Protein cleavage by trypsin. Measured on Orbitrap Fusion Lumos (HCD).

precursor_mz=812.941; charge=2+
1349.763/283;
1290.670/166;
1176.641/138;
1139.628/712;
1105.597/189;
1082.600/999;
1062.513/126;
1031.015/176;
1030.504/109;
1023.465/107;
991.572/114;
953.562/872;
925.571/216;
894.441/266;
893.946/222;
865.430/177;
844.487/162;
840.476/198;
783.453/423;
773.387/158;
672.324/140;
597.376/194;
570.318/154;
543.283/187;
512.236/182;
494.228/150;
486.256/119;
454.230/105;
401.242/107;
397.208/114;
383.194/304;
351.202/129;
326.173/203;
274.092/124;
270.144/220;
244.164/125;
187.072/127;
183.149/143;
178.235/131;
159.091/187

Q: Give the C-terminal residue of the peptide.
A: Alanine, A.

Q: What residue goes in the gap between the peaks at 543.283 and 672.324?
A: Delta = 129.041; match: glutamate (E) (residue mass 129.043).

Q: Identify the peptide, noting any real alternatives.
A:
- LIRDVWGIEGPIDAA (confident)

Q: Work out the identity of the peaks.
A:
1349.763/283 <b12>;
1290.670/166 <?>;
1176.641/138 <?>;
1139.628/712 <b10>;
1105.597/189 <?>;
1082.600/999 <b9>;
1062.513/126 <?>;
1031.015/176 <?>;
1030.504/109 <?>;
1023.465/107 <?>;
991.572/114 <?>;
953.562/872 <b8>;
925.571/216 <a8>;
894.441/266 <?>;
893.946/222 <?>;
865.430/177 <?>;
844.487/162 <?>;
840.476/198 <b7>;
783.453/423 <b6>;
773.387/158 <?>;
672.324/140 <y7>;
597.376/194 <b5>;
570.318/154 <b10++>;
543.283/187 <y6>;
512.236/182 <?>;
494.228/150 <?>;
486.256/119 <y5>;
454.230/105 <?>;
401.242/107 <?>;
397.208/114 <IEGP internal>;
383.194/304 <GPID internal>;
351.202/129 <?>;
326.173/203 <PID internal>;
274.092/124 <?>;
270.144/220 <?>;
244.164/125 <?>;
187.072/127 <EG internal>;
183.149/143 <?>;
178.235/131 <?>;
159.091/187 <imm. W>

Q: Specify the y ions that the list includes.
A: y5, y6 and y7.

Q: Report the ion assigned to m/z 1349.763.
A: m/z 1349.763 is b12: the first 12 residues (LIRDVWGIEGPI), charge 1+.

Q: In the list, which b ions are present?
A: b5, b6, b7, b8, b9, b10 and b12.

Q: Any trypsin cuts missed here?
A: The peptide has 1, after R3.